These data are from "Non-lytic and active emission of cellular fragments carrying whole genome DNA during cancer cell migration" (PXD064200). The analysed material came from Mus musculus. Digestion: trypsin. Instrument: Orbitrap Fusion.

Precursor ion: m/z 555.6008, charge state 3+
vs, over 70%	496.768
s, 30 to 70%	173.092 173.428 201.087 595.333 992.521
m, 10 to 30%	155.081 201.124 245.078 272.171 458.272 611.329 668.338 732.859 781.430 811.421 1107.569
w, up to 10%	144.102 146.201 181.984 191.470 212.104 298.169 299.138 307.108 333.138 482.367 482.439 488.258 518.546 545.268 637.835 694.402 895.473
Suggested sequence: AEEDIDPNSVHSVPR
Probability correct: 99%
Other possibilities: n/a
Modifications: none
Molecular formula: C69H109N21O27
Theoretical neutral mass: 1663.7802 Da
Explained intensity: 75%
Bond coverage: 10 of 14
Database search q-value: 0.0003
From protein: Fibulin-2 (Fbln2, P37889)
Location: 407-421
Order taken from the database: A1-E2, D4-I5, S12-V13, P14-R15
Ion assignments:
- y2+ +PR, 272.171
- y4+ +SV, 458.272
- y5+ +H, 595.333
- y5++, 298.169
- y6+ +V, 694.402
- y7+ +S, 781.430
- y8+ +N, 895.473
- y9+ +P, 992.521
- y9++, 496.768
- y10+ +D, 1107.569
- y12++ +DI, 668.338
- y13++ +E, 732.859
- b2+ +AE, 201.087
- y9-NH3++, 488.258
- y10-H2O++, 545.268
- a2+, 173.092
- internal-PN, 212.104
- internal-ED, 245.078
- internal-PNS, 299.138